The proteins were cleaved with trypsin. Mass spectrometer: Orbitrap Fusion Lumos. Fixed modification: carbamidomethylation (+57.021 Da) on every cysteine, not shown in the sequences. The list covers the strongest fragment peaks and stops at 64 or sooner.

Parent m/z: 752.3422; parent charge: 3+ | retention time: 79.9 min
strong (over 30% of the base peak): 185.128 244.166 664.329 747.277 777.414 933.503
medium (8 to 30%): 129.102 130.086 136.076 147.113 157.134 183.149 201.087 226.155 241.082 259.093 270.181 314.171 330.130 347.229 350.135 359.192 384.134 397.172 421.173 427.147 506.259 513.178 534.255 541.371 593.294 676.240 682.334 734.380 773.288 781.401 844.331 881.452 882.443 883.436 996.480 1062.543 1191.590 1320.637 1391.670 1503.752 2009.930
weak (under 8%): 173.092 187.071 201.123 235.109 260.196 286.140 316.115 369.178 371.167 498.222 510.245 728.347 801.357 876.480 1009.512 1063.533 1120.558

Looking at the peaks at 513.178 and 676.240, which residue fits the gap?
The distance between the peaks is 163.062, which fits the residue mass of tyrosine (Y), 163.063.

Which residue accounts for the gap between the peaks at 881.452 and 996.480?
With a residue mass of 115.027, aspartate (D) matches the gap of 115.028.

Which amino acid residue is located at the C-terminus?
Lysine, written K.

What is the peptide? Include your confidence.
MDHEYAPISGSADFCNLSIK, 99%

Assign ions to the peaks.
147.113 → y1
260.196 → y2
347.229 → y3
734.380 → y6
881.452 → y7
996.480 → y8
384.134 → b3
513.178 → b4
676.240 → b5
747.277 → b6
844.331 → b7
129.102 → y1-H2O
130.086 → y1-NH3
421.173 → internal SADF
136.076 → Y immonium

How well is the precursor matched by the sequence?
Using the theoretical m/z of 752.3418, one obtains an error of +0.6 ppm.